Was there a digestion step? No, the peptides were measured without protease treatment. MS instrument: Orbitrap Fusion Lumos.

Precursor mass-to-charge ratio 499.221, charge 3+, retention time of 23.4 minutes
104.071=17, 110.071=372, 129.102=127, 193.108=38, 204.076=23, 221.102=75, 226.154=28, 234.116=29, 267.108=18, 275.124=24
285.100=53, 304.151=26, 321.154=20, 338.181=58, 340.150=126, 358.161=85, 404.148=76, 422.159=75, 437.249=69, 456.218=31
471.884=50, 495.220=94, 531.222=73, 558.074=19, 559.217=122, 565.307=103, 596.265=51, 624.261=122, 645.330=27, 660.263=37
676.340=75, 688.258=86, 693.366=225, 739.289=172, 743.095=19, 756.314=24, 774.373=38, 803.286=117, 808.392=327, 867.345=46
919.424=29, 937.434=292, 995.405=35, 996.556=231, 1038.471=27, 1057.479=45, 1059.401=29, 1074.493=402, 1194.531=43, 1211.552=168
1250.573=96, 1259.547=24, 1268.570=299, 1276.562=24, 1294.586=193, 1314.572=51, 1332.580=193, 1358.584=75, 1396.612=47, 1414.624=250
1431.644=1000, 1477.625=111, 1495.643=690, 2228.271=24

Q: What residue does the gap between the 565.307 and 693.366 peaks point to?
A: The two peaks differ by 128.059; this matches glutamine (Q), residue mass 128.059.

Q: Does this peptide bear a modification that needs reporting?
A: Yes, it is modified: oxidation on M2.

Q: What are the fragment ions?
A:
- y2 +RY, 338.181
- y3 +V, 437.249
- y4 +Q, 565.307
- y5 +Q, 693.366
- y6 +D, 808.392
- y7 +E, 937.434
- y8 +H, 1074.493
- y9 +H, 1211.552
- y10 +M[Oxidation], 1358.584
- b2 +HM[Oxidation], 285.100
- b3 +H, 422.159
- b4 +H, 559.217
- b5 +E, 688.258
- b6 +D, 803.286
- b8 +QQ, 1059.401
- b10 +VR, 1314.572
- y2-NH3, 321.154
- y5-NH3, 676.340
- y7-H2O, 919.424
- y9-NH3, 1194.531
- y10-CH4SO, 1294.586
- b2-CH4SO, 221.102
- b3-CH4SO, 358.161
- b3-H2O, 404.148
- b4-CH4SO, 495.220
- b5-CH4SO, 624.261
- b6-CH4SO, 739.289
- b7-CH4SO, 867.345
- b8-CH4SO, 995.405
- b10-CH4SO, 1250.573
- a4, 531.222
- a5, 660.263
- prec, 1495.643
- imm. H, 110.071

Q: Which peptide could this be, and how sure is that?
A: HM[Oxidation]HHEDQQVRY, probability 0.99

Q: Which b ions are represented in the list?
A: b2, b3, b4, b5, b6, b8 and b10.